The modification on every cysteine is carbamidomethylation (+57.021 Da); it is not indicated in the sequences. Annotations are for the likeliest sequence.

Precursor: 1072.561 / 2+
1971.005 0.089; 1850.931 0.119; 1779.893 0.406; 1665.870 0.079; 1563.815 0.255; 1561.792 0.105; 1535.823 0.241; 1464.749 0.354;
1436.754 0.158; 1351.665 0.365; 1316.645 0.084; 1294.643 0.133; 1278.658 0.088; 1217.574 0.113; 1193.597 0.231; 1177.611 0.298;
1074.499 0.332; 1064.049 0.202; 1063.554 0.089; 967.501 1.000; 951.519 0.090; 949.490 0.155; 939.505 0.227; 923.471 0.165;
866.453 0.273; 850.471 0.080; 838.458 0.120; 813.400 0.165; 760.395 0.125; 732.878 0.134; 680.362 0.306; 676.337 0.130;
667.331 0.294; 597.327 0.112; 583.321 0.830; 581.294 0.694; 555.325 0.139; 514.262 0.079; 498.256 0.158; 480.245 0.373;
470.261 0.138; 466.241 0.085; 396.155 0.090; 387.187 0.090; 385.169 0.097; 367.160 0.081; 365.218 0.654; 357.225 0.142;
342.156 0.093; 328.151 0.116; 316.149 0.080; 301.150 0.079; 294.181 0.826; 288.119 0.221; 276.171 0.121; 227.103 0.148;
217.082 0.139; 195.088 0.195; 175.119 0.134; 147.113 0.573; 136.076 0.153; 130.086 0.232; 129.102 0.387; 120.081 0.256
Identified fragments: y1 +K (147.11), y2 +F (294.18), y3 +A (365.22), y4 +D (480.25), y5 +T (581.29), y8 +GLV (850.47), y9 +T (951.52), y11 +PE (1177.61), y12 +T (1278.66), y14 +PW (1561.79), b3 +RLS (357.23), b5 +PE (583.32), b7 +PW (866.45), b8 +T (967.50), b10 +PE (1193.60), b11 +T (1294.64), b12 +G (1351.67), b12²⁺ (676.34), b13 +L (1464.75), b13²⁺ (732.88), b14 +V (1563.82), b16 +TD (1779.89), b17 +A (1850.93), y1-H2O (129.10), y1-NH3 (130.09), y2-H2O (276.17), b8-H2O (949.49), b12-H2O²⁺ (667.33), a5 (555.33), a7 (838.46), a8 (939.51), a13 (1436.75), a14 (1535.82), parent-H2O²⁺ (1063.55), parent-NH3²⁺ (1064.05), TD internal (217.08), PE internal (227.10), ETG internal (288.12), VTD internal (316.15), TPE internal (328.15), PETG internal (385.17), VTDA internal (387.19), PETGL internal (498.26), PETGLV internal (597.33), imm. F (120.08)
Putative IDs: {"RLSPEPWTPETGLVTDAFK": 0.99}
Calculated monoisotopic mass: 2143.0950 Da
Share of listed intensity explained: 82%
Measured neutral mass: 2143.107 Da
Residues the ladder does not order: R1-S3, P4-E5, P6-W7, P9-E10

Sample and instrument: The biological source of the sample is Homo sapiens. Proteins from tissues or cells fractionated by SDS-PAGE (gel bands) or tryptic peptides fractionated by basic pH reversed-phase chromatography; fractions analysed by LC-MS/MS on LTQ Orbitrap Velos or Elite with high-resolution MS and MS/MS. Recorded for this sample: clinical group: histologically normal; time: fetal; material: liver; extract: basic reversed-phase peptide fractionation; method: basic reversed-phase fractionation, LTQ Orbitrap Elite; fraction: 31. Precursors were fragmented using HCD.